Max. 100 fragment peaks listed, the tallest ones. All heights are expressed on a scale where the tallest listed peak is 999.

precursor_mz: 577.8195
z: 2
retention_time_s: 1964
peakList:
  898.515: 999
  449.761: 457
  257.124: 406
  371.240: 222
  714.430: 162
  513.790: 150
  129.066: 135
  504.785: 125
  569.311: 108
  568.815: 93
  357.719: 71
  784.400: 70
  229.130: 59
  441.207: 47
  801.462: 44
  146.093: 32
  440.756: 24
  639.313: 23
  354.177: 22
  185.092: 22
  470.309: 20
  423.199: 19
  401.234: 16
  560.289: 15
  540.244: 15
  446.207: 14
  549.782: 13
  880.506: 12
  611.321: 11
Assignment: GAQPSPFVPVR (confidence 0.99)
Formula: C53H83N15O14
Mass error: +0.0 ppm
Explained intensity: 96%
Bonds covered: 6 of 10
Measured neutral mass: 1153.624 Da
Stretches of unproven order: G1-A2, P6-F7, P9-R11
Peaks accounted for: 129.066 b2; 185.092 int. PS; 229.130 a3; 257.124 b3; 354.177 b4; 357.719 y6^2+; 371.240 y3; 401.234 y7^2+; 423.199 b5-H2O; 440.756 y8-H2O^2+; 441.207 b5; 449.761 y8^2+; 470.309 y4; 504.785 y9-H2O^2+; 513.790 y9^2+; 568.815 p-H2O^2+; 569.311 p-NH3^2+; 714.430 y6; 784.400 b8; 801.462 y7; 880.506 y8-H2O; 898.515 y8

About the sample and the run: Experimental condition: run type: standard. Fragmentation was done with HCD. The sample consists of synthetic peptides.